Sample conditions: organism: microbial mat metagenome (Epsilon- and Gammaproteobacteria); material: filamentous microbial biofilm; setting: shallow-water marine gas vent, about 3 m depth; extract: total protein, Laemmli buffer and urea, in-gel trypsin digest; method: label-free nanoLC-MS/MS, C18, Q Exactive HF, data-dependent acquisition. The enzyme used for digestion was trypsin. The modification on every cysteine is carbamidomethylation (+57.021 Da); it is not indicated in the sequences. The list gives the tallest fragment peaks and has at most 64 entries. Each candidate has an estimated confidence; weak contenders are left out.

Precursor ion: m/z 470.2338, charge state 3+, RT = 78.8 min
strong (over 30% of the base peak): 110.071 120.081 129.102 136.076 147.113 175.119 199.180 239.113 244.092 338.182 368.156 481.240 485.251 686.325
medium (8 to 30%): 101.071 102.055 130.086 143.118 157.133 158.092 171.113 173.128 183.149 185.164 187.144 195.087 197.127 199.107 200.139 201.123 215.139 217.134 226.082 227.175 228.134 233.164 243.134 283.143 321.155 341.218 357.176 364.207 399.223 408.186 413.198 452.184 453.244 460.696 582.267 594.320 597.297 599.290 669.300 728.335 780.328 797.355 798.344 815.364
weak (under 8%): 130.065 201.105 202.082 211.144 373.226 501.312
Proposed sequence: THEIIESNFYR (99%)
Chemical formula: C63H93N17O20; Calculated mass: 1407.6783 Da; Intensity explained: 60%; Neutral mass: 1407.680 Da; Residues whose order the peaks leave open: T1-H2
Assignments:
imm E 102.055
imm H 110.071
imm F 120.081
imm Y 136.076
y1-17 158.092
y1 175.119
internal II-28 199.180
internal SN 202.082
internal EI-28 215.139
internal II 227.175
b2 239.113
internal EI 243.134
y2-17 321.155
y2 338.182
b3 368.156
y6^2+ 408.186
a4 453.244
b4 481.240
y3 485.251
y4-17 582.267
b5 594.320
y4 599.290
y5-17 669.300
y5 686.325
y6-18 797.355
y6-17 798.344
y6 815.364